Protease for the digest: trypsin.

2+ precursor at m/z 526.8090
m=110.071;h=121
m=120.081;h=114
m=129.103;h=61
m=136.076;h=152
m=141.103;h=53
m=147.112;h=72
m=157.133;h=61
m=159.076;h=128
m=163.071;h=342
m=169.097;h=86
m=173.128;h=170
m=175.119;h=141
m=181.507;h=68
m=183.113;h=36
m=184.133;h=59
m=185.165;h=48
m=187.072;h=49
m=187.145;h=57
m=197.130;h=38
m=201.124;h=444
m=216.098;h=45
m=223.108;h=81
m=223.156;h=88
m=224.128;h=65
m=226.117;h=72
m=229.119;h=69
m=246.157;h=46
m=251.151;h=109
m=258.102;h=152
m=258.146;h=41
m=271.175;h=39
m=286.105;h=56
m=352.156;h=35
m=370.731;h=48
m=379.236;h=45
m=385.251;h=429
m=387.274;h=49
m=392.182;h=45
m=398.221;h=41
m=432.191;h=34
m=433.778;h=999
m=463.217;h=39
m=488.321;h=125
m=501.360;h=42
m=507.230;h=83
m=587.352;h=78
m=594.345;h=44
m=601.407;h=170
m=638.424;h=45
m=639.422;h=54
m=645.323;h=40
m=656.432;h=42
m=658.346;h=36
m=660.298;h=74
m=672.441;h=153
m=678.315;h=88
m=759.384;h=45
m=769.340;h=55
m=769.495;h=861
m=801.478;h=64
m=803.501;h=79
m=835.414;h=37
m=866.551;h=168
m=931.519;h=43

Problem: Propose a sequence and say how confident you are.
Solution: DAPPALTVLR 99%

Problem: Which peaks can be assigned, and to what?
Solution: internal-AP-CO (141.10); a2 (159.08); internal-AP (169.10); internal-TV-CO (173.13); y1 (175.12); internal-TV-H2O (183.11); b2 (187.07); internal-TV (201.12); y2-NH3 (271.18); internal-PPAL (379.24); y7++ (385.25); y3 (387.27); y8++ (433.78); y4 (488.32); y5 (601.41); y6 (672.44); y7 (769.50); y8 (866.55)

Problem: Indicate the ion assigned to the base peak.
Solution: The peak at m/z 433.778 belongs to y8++, i.e. the last 8 residues (PPALTVLR), charge 2+.